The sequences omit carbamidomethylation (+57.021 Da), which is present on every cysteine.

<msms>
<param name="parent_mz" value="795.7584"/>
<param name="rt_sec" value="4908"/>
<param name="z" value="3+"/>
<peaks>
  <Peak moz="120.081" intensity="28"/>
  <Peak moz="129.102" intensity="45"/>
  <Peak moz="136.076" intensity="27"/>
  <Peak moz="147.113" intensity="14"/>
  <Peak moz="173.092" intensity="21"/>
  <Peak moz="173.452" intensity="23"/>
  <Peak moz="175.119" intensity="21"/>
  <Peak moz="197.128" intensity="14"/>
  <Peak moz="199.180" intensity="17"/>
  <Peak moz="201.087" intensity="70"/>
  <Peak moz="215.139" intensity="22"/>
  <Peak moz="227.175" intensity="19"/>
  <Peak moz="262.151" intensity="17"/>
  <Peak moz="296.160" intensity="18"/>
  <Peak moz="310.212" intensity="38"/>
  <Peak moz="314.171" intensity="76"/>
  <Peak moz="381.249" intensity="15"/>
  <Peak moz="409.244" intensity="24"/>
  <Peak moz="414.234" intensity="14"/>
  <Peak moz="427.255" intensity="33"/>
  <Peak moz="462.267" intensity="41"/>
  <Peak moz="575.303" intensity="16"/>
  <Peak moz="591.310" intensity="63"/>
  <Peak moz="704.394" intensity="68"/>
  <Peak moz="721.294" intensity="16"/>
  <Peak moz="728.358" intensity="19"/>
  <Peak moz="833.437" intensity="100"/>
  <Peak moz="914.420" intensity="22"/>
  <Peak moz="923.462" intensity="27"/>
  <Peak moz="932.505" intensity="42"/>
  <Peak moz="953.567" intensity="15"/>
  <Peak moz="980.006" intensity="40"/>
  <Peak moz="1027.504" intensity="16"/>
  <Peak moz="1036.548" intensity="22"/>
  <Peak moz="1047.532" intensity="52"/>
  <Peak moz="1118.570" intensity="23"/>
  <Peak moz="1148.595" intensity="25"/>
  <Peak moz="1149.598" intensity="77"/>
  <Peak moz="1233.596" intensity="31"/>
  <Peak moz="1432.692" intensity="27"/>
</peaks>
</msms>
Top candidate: EALLLADKVAQDADVEIESLSR, probability 0.99
Modified residues: none | Elemental formula: C102H173N27O38 | Precursor mass error: +4.1 ppm | Explained intensity: 68% | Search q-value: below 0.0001
Peak annotations: 173.092 [a2], 175.119 [y1], 199.180 [internal-LL-28], 201.087 [b2], 227.175 [internal-LL], 262.151 [y2], 296.160 [y5^2], 314.171 [b3], 409.244 [b4-18], 414.234 [internal-ADKV], 427.255 [b4], 462.267 [y4], 591.310 [y5], 704.394 [y6], 833.437 [y7], 923.462 [y17^2], 932.505 [y8], 953.567 [b9], 980.006 [y18^2], 1036.548 [y19^2], 1047.532 [y9], 1118.570 [y10], 1233.596 [y11], 1432.692 [y13]

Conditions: Species in the dataset: Sulfurospirillum multivorans and Sulfurospirillum cavolei NBRC 109482. Digested with trypsin. Which instrument and fragmentation? Orbitrap Fusion and HCD.